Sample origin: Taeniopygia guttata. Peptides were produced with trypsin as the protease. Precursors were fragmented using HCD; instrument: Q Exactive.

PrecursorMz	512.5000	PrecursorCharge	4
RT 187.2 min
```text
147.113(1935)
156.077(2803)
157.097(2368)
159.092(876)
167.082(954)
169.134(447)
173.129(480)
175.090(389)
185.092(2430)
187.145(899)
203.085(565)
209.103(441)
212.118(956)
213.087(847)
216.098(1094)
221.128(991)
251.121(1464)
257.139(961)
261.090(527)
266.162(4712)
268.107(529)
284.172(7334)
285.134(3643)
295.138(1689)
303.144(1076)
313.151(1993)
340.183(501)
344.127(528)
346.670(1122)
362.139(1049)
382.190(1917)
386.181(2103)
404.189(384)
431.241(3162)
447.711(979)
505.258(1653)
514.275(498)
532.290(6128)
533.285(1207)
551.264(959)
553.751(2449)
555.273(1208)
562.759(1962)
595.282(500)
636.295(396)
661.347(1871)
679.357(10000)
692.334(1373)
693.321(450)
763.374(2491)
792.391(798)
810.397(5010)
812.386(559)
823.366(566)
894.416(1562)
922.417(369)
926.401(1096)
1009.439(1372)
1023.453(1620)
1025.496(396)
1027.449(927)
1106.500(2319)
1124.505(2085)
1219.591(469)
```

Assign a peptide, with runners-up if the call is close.
PSQLEHAMETLMFTFHK
Match confidence: high

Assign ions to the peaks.
679.357 y5, 284.172 y2, 532.290 y4, 810.397 y6, 266.162 y2-H2O, 285.134 internal FH, 431.241 y3, 763.374 b7, 553.751 b10-H2O^2+, 185.092 b2, 157.097 a2, 1106.500 b10-H2O, 386.181 internal TFH, 1124.505 b10, 313.151 b3, 562.759 b10^2+, 147.113 y1, 382.190 b7^2+, 661.347 y5-H2O, 295.138 b3-H2O, 1023.453 b9, 894.416 b8, 692.334 b6, 555.273 b5, 346.670 b6^2+, 216.098 internal SQ, 362.139 internal MET, 447.711 b8^2+, 257.139 internal FH-CO, 167.082 b2-H2O, 792.391 y6-H2O, 203.085 internal AM, 344.127 internal MET-H2O, 261.090 internal ME, 340.183 y5^2+, 514.275 y4-H2O, 209.103 internal HA, 175.090 internal AM-CO

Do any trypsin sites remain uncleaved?
No, none.

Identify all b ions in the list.
b2, b3, b5, b6, b7, b8, b9 and b10.

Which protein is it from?
Protein S100-A10 (S100A10, A0A674HB71), residues 169 to 185.